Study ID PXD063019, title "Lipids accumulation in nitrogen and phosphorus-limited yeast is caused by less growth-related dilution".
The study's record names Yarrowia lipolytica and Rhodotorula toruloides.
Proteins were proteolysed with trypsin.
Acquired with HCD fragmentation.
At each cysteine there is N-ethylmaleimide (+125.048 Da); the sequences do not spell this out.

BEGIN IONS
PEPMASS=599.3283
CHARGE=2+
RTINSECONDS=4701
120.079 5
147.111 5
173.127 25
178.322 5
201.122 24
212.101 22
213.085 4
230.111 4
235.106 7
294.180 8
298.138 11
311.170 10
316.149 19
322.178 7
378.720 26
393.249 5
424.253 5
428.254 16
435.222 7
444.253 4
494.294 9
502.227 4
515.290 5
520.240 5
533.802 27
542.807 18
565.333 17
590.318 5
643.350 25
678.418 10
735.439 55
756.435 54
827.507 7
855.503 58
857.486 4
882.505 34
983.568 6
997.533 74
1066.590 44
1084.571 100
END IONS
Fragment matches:
  147.11 y1 +K
  294.18 y2 +F
  393.25 y3 +V
  494.29 y4 +T
  565.33 y5 +A
  678.42 y6 +L
  735.44 y7 +G
  882.51 y8 +F
  997.53 y9 +D
  1084.57 y10 +S
  201.12 b2 +IS
  316.15 b3 +D
  520.24 b5 +FG
  298.14 b3-H2O
  502.23 b5-H2O
  173.13 a2
  590.32 precursor-H2O²⁺
  120.08 immonium F
Hits: {"ISDFGLATVFK": "confident"}
Mass error: -1.7 ppm
Share of listed intensity explained: 53%
Order not fixed by the main ion series: none